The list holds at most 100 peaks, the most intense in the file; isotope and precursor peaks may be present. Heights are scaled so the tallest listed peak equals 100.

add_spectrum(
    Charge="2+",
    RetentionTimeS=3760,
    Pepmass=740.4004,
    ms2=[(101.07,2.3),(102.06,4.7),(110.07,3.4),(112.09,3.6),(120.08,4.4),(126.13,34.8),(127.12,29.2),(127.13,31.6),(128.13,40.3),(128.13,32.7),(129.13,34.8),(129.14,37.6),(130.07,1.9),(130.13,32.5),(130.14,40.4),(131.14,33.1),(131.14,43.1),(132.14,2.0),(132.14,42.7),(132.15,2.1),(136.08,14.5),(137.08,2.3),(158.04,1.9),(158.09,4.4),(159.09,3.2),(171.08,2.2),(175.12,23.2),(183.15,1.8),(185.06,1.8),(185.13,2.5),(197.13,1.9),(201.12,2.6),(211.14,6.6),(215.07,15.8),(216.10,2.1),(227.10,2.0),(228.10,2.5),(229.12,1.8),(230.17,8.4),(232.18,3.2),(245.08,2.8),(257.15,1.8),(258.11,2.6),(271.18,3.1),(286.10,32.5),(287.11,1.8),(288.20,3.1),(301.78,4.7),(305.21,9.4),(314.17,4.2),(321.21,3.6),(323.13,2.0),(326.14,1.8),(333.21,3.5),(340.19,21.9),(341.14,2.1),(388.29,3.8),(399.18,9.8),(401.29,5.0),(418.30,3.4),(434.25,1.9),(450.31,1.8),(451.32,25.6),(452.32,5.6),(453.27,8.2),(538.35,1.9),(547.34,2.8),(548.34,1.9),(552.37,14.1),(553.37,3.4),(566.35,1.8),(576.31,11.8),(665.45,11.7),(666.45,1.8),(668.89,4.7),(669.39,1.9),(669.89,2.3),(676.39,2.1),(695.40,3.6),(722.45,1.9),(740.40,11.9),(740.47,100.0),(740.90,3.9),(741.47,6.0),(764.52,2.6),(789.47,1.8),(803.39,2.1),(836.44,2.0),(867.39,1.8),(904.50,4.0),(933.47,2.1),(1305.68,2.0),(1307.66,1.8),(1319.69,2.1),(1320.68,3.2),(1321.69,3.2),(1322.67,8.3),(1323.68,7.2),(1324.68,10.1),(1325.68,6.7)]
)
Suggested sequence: (tmtpro)-LEELDLSSNR (confidence 90%)
Modifications: a TMTpro tag on the N-terminus; Chemical formula: C56[13C]7H107N15[15N]2O23; Bonds covered: 6 of 9; Observed mass: 1478.786 Da
Assigned peaks: 102.06 [imm(E)], 112.09 [imm(R-NH3)], 126.13 [reporter], 127.12 [reporter], 127.13 [reporter], 128.13 [reporter], 128.13 [reporter], 129.13 [reporter], 129.14 [reporter], 130.13 [reporter], 130.14 [reporter], 131.14 [reporter], 131.14 [reporter], 132.14 [reporter], 132.14 [reporter], 132.15 [reporter], 158.09 [y(1)-NH3], 175.12 [y(1)], 305.21 [whole tag], 418.30 [b(1)], 547.34 [b(2)], 576.31 [y(5)], 676.39 [b(3)], 740.40 [parent²⁺], 740.90 [parent²⁺ 13C], 789.47 [b(4)], 904.50 [b(5)], 933.47 [y(8)], 1305.68 [b(9)]

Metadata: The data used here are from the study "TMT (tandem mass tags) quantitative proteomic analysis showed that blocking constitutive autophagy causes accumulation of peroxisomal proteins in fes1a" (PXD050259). Organism of origin: Arabidopsis thaliana. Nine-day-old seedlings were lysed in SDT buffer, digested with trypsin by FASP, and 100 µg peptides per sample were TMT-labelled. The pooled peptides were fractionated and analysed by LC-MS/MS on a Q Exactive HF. Sample details: material: seedlings; medium: MS solid medium. Proteins were proteolysed with trypsin. Note that the data were acquired on Q Exactive HF with HCD fragmentation.